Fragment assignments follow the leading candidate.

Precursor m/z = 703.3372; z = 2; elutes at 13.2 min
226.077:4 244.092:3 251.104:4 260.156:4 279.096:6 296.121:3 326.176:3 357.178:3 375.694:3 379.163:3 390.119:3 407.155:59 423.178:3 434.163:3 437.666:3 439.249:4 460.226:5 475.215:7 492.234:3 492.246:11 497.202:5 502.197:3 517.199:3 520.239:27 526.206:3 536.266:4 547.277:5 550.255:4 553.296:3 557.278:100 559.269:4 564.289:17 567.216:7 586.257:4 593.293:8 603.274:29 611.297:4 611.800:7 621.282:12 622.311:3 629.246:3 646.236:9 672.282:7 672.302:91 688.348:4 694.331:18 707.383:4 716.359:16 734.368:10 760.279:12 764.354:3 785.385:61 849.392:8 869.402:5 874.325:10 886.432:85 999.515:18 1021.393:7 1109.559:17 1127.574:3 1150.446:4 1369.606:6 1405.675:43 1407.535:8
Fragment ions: y4 460.226 | y5 557.278 | y6 672.302 | y7 785.385 | y8 886.432 | y9 999.515 | y10 1127.574 | y10(2+) 564.289 | b2 279.096 | b3 407.155 | b4 520.239 | b5 621.282 | b6 734.368 | b7 849.392 | y8-17 869.402 | y10-18 1109.559 | b5-18 603.274 | b6-18 716.359 | a2 251.104 | a3 379.163 | a4 492.246 | a5 593.293 | prec-18(2+) 694.331 | int. DQ 244.092
Call: YDQLTIDPNGNR
Reliability: 99%
Lower-ranked matches: n/a
Mods: none; Theoretical neutral mass: 1404.6634 Da; Precursor mass error: -2.5 ppm; Intensity explained: 74%; Backbone bonds with an ion: 7 of 11; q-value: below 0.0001; Organism: Saccharomyces cerevisiae; Residues whose order the peaks leave open: Y1-D2, N9-R12

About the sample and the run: Source species: Saccharomyces cerevisiae. Proteins were digested with trypsin. The instrument was timsTOF Pro.